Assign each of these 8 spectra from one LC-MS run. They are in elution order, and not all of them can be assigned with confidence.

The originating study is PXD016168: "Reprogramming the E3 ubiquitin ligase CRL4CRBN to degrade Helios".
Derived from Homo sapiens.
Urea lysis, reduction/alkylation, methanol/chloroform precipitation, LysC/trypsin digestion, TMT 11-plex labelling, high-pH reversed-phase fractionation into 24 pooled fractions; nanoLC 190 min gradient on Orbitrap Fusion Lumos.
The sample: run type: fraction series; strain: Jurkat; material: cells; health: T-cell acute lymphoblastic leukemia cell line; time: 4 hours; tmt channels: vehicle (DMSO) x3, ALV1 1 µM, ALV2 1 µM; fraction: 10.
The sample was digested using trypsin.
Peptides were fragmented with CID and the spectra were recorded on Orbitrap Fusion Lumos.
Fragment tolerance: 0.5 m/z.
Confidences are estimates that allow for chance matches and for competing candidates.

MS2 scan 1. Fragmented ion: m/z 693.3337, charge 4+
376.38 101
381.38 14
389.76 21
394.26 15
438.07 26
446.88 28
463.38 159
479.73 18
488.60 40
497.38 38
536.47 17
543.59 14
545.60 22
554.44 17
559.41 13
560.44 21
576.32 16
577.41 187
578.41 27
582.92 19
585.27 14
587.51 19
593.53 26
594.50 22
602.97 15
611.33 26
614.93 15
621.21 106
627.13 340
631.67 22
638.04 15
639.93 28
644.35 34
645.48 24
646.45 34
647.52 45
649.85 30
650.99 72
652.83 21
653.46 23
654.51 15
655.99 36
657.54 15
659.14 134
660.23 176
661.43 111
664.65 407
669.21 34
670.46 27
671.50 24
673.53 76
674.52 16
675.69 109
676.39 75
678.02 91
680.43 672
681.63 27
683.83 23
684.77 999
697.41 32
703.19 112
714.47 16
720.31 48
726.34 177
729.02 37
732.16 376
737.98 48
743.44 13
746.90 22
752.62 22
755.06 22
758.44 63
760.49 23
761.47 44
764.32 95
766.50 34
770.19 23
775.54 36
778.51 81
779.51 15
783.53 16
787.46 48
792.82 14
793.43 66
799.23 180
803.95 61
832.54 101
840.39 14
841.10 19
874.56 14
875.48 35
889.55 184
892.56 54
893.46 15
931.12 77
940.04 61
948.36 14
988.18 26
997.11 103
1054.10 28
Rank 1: no peptide assigned

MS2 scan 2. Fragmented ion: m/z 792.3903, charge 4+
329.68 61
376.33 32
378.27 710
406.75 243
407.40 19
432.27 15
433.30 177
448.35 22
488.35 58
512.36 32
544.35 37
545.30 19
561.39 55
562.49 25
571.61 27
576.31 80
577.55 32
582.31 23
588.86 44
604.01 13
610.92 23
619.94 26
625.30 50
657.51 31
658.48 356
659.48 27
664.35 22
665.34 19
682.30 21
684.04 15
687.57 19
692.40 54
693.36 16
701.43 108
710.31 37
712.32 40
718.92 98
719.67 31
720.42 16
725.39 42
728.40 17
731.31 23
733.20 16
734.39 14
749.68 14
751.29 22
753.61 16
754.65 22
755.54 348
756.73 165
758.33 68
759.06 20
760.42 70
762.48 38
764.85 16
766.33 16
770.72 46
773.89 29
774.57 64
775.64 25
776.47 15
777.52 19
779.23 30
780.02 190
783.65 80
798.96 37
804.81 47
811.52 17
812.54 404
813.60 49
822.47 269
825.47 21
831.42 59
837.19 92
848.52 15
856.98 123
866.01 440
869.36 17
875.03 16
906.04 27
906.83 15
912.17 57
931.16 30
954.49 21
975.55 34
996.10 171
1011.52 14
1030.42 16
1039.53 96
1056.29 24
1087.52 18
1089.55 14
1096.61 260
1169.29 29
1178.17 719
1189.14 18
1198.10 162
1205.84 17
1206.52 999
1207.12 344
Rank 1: [+229.1629]-QSHQGQQQSYNQSPYSNYGPPQGK[+229.1629] - 99%
Peak labels: 376.33 is y1+; 433.30 is y2+; 561.39 is y3+; 658.48 is y4+; 755.54 is y5+; 378.27 is y5++; 812.54 is y6+; 406.75 is y6++; 975.55 is y7+; 718.92 is y11++; 762.48 is y12++; 582.31 is b3+; 710.31 is b4+; 576.31 is b8++; 701.43 is b10++; 822.47 is b12++; 866.01 is b13++; 996.10 is b15++; 1039.53 is b16++; 1096.61 is b17++; 1178.17 is b18++; 1206.52 is b19++; 856.98 is b13-H2O++; 562.49 is y3+ isotope; 659.48 is y4+ isotope; 756.73 is y5+ isotope; 813.60 is y6+ isotope

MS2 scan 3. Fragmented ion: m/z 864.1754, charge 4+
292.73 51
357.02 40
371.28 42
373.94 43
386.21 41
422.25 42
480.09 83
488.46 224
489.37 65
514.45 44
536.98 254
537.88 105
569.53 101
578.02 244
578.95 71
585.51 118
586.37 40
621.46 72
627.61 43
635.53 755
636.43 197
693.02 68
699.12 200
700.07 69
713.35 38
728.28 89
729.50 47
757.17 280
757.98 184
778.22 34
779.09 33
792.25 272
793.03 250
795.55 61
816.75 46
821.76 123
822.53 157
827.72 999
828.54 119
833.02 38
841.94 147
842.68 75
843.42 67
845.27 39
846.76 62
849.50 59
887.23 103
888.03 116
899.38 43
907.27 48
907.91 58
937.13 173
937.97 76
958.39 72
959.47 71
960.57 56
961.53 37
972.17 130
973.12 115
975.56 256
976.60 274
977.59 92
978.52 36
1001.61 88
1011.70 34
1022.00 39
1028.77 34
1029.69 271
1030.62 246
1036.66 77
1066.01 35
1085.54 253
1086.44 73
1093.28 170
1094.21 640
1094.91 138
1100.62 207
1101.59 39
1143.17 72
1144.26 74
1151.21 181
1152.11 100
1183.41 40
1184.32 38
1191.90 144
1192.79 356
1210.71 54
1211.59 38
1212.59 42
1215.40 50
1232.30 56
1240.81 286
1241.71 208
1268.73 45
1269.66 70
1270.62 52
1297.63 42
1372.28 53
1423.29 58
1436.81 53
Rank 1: [+229.1629]-RPQYSNPPVQGEVMEGADNQGAGEQ[+0.9840]GRPVR - 85%; alternatively none of these - 15%
Peak labels: 371.28 is y3+; 713.35 is y6+; 899.38 is y8+; 1269.66 is y12+; 728.28 is y14++; 757.17 is y15++; 821.76 is y16++; 887.23 is y17++; 1029.69 is y20++; 1143.17 is y22++; 1191.90 is y23++; 386.21 is b1+; 975.56 is b6+; 488.46 is b6++; 536.98 is b7++; 585.51 is b8++; 1268.73 is b9+; 699.12 is b10++; 792.25 is b12++; 1093.28 is b18++; 843.42 is b5-H2O+; 1436.81 is b11-NH3+; 1270.62 is y12+ isotope

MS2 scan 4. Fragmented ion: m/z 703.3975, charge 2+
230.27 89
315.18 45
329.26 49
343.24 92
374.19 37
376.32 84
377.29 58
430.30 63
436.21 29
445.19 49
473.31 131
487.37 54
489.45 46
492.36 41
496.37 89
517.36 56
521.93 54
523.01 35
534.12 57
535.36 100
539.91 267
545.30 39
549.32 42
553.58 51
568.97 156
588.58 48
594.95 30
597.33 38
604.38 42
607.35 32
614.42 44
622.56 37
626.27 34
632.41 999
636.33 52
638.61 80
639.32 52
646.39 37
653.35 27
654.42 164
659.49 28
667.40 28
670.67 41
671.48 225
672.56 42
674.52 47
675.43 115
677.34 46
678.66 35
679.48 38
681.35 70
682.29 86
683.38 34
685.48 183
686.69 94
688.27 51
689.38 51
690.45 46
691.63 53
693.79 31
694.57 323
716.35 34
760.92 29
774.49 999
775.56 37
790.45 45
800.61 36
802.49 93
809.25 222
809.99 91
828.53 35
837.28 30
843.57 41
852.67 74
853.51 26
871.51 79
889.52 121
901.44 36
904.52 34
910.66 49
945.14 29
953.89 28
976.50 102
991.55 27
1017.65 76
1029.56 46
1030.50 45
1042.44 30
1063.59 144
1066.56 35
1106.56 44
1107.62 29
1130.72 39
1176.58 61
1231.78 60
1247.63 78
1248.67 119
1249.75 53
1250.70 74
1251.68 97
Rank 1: [+229.1629]-LSSN[+0.9840]AVSQITR - 99%
Peak labels: 774.49 is y7+; 976.50 is y9+; 1063.59 is y10+; 343.24 is b1+; 430.30 is b2+; 632.41 is b4+; 802.49 is b6+; 1017.65 is b8+; 1130.72 is b9+; 1231.78 is b10+; 614.42 is b4-H2O+; 489.45 is a3+; 675.43 is a5+; 685.48 is y6-H2O+ or b5-H2O+; 889.52 is y8+ or b7+; 694.57 is precursor-H2O++; 775.56 is y7+ isotope

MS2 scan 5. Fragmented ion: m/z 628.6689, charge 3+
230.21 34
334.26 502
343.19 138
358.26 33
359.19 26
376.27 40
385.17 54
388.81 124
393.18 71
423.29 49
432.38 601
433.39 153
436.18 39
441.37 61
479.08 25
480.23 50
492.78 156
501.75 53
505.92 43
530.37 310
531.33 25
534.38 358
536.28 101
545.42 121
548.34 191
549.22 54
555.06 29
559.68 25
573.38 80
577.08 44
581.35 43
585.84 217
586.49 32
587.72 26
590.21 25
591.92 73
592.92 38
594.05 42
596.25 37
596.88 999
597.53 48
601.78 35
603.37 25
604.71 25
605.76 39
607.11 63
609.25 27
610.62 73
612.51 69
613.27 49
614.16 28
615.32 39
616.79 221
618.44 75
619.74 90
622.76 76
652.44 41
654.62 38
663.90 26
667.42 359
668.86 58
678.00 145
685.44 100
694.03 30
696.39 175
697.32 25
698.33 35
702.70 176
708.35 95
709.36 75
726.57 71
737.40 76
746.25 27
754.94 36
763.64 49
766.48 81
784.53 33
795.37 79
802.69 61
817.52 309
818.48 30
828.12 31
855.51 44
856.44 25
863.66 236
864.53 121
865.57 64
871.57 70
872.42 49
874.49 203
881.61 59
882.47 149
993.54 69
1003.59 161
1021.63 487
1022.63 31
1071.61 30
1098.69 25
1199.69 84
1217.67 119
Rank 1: no peptide assigned

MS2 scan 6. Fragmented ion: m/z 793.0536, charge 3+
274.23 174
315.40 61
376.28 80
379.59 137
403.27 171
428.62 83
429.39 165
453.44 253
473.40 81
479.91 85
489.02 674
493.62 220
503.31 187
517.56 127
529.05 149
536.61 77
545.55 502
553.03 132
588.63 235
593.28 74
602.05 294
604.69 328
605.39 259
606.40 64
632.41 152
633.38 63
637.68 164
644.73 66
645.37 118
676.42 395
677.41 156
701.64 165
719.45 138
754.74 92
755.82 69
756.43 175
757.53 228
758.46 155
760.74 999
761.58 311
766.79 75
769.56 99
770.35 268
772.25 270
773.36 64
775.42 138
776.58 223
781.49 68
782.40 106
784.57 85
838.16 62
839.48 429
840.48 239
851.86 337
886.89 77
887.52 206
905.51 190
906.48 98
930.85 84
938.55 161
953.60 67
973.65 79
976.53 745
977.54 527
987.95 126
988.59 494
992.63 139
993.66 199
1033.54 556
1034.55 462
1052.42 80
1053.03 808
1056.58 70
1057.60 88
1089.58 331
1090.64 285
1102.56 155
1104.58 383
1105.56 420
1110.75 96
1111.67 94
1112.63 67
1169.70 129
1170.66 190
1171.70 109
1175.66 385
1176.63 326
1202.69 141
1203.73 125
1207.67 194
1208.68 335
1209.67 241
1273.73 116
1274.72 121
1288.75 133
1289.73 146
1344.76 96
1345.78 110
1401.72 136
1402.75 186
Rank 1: [+229.1629]-SADESGQ[+0.9840]ALLAAGHYASDEVR - 98%
Peak labels: 274.23 is y2+; 403.27 is y3+; 605.39 is y5+; 676.42 is y6+; 839.48 is y7+; 1033.54 is y9+; 517.56 is y9++; 1104.58 is y10+; 553.03 is y10++; 1175.66 is y11+; 588.63 is y11++; 1288.75 is y12+; 644.73 is y12++; 503.31 is b3+; 632.41 is b4+; 719.45 is b5+; 776.58 is b6+; 905.51 is b7+; 1089.58 is b9+; 1202.69 is b10+; 602.05 is b10++; 1273.73 is b11+; 637.68 is b11++; 1344.76 is b12+; 851.86 is b15++; 886.89 is b16++; 930.85 is b17++; 987.95 is b18++; 489.02 is y8++ or b8++; 701.64 is y13++ or b13++; 976.53 is y8+ or b8+; 1401.72 is y13+ or b13+; 606.40 is y5+ isotope; 633.38 is b4+ isotope; 677.41 is y6+ isotope; 840.48 is y7+ isotope; 906.48 is b7+ isotope; 1034.55 is y9+ isotope; 1090.64 is b9+ isotope; 1176.63 is y11+ isotope; 1203.73 is b10+ isotope

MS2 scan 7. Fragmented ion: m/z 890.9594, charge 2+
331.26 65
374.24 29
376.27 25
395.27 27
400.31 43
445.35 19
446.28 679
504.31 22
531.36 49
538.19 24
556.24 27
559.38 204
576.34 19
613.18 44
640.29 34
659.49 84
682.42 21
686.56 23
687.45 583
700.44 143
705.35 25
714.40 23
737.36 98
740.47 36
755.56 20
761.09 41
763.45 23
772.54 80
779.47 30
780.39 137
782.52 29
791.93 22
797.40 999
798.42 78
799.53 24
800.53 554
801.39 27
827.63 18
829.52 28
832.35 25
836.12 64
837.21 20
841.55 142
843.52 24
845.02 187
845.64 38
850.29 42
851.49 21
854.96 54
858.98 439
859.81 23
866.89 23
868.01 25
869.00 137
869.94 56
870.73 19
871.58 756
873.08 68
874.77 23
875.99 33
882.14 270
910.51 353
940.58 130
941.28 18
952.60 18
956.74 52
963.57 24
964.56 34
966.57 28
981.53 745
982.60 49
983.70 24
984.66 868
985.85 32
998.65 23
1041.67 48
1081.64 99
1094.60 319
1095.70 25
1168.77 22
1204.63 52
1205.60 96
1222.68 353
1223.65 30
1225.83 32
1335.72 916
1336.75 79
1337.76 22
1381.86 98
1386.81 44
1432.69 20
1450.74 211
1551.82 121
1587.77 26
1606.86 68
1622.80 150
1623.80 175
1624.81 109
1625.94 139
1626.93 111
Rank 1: no peptide assigned

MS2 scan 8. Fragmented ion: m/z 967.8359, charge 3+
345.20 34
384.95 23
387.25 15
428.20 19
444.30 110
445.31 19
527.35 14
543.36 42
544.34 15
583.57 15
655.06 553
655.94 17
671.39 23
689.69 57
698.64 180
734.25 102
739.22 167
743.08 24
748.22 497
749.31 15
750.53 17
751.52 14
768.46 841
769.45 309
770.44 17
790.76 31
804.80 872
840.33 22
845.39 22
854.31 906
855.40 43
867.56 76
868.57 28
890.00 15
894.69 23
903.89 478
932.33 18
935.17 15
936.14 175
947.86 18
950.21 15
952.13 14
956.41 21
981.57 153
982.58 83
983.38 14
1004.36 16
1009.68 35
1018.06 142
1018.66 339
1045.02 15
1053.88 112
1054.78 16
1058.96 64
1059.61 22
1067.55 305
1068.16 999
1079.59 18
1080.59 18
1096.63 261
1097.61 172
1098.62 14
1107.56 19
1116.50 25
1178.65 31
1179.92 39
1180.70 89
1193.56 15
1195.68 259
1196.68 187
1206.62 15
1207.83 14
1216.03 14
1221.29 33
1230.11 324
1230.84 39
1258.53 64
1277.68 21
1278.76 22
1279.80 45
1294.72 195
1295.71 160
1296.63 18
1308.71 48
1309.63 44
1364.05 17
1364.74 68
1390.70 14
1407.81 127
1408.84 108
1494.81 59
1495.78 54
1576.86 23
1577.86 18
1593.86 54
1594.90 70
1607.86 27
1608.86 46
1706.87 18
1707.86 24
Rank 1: [+229.1629]-DRPQEAD[-18.0106]GIDSVIVVDNVPQVGPDR - 50%; alternatively [+229.1629]-DRPQEADGID[-18.0106]SVIVVDNVPQVGPDR - 35%; alternatively none of these - 15%
Peak labels, assuming the first: 444.30 is y4+; 543.36 is y5+; 671.39 is y6+; 768.46 is y7+; 384.95 is y7++; 867.56 is y8+; 981.57 is y9+; 1096.63 is y10+; 1195.68 is y11+; 1294.72 is y12+; 1407.81 is y13+; 1593.86 is y15+; 345.20 is b1+; 1308.71 is b10+; 655.06 is b10++; 698.64 is b11++; 1494.81 is b12+; 748.22 is b12++; 1607.86 is b13+; 804.80 is b13++; 854.31 is b14++; 903.89 is b15++; 1018.06 is b17++; 1067.55 is b18++; 1230.11 is b21++; 1178.65 is y11-NH3+; 1277.68 is y12-NH3+; 1576.86 is y15-NH3+; 739.22 is b12-H2O++; 894.69 is b15-H2O++; 445.31 is y4+ isotope; 544.34 is y5+ isotope; 769.45 is y7+ isotope; 868.57 is y8+ isotope; 982.58 is y9+ isotope; 1097.61 is y10+ isotope; 1196.68 is y11+ isotope; 1295.71 is y12+ isotope; 1309.63 is b10+ isotope; 1408.84 is y13+ isotope; 1495.78 is b12+ isotope; 1577.86 is y15-NH3+ isotope